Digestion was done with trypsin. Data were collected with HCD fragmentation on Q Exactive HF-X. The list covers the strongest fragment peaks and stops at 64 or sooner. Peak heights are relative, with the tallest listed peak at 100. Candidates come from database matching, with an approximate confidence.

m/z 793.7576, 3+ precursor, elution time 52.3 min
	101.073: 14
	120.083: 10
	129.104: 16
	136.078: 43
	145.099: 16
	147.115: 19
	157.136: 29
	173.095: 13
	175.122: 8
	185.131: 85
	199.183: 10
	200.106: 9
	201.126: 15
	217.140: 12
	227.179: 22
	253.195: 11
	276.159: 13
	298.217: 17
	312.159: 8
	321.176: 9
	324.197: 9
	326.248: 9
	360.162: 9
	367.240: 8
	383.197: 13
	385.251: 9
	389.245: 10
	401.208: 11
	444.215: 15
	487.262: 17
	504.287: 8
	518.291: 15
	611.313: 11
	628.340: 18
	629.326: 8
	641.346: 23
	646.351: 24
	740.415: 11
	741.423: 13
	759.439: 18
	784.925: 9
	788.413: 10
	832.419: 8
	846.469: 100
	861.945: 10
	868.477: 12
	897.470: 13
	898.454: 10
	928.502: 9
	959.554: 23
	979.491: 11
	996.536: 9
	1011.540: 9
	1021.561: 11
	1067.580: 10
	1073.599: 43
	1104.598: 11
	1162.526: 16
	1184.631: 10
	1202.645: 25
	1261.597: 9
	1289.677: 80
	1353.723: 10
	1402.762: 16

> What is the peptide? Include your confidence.
* (pyro)-QVIYVAHNLYQAQQVHESLR (very high)

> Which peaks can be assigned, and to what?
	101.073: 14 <imm Q>
	120.083: 10 <unknown>
	129.104: 16 <unknown>
	136.078: 43 <imm Y>
	145.099: 16 <unknown>
	147.115: 19 <unknown>
	157.136: 29 <unknown>
	173.095: 13 <unknown>
	175.122: 8 <y1>
	185.131: 85 <unknown>
	199.183: 10 <unknown>
	200.106: 9 <unknown>
	201.126: 15 <unknown>
	217.140: 12 <unknown>
	227.179: 22 <unknown>
	253.195: 11 <unknown>
	276.159: 13 <unknown>
	298.217: 17 <unknown>
	312.159: 8 <unknown>
	321.176: 9 <y5 2+>
	324.197: 9 <b3>
	326.248: 9 <unknown>
	360.162: 9 <unknown>
	367.240: 8 <unknown>
	383.197: 13 <unknown>
	385.251: 9 <unknown>
	389.245: 10 <unknown>
	401.208: 11 <unknown>
	444.215: 15 <unknown>
	487.262: 17 <b4>
	504.287: 8 <y4>
	518.291: 15 <unknown>
	611.313: 11 <unknown>
	628.340: 18 <unknown>
	629.326: 8 <unknown>
	641.346: 23 <y5>
	646.351: 24 <unknown>
	740.415: 11 <y6>
	741.423: 13 <unknown>
	759.439: 18 <unknown>
	784.925: 9 <unknown>
	788.413: 10 <unknown>
	832.419: 8 <unknown>
	846.469: 100 <unknown>
	861.945: 10 <y14 2+>
	868.477: 12 <y7>
	897.470: 13 <y15 2+>
	898.454: 10 <unknown>
	928.502: 9 <unknown>
	959.554: 23 <unknown>
	979.491: 11 <unknown>
	996.536: 9 <y8>
	1011.540: 9 <unknown>
	1021.561: 11 <b9>
	1067.580: 10 <y9>
	1073.599: 43 <unknown>
	1104.598: 11 <unknown>
	1162.526: 16 <unknown>
	1184.631: 10 <b10>
	1202.645: 25 <unknown>
	1261.597: 9 <unknown>
	1289.677: 80 <unknown>
	1353.723: 10 <unknown>
	1402.762: 16 <unknown>
Probable co-eluting peptide: IAISENISLQEIEK (2+, m/z 793.94): y1 at 147.115; b2 at 185.131; y2 at 276.159; b3 at 298.217; b4 at 385.251; y3 at 389.245; y4 at 518.291; b6 at 628.340; y5 at 646.351; b7 at 741.423; y6 at 759.439; y7 at 846.469; y8 at 959.554; y9 at 1073.599; y10 at 1202.645; y11 at 1289.677; y12 at 1402.762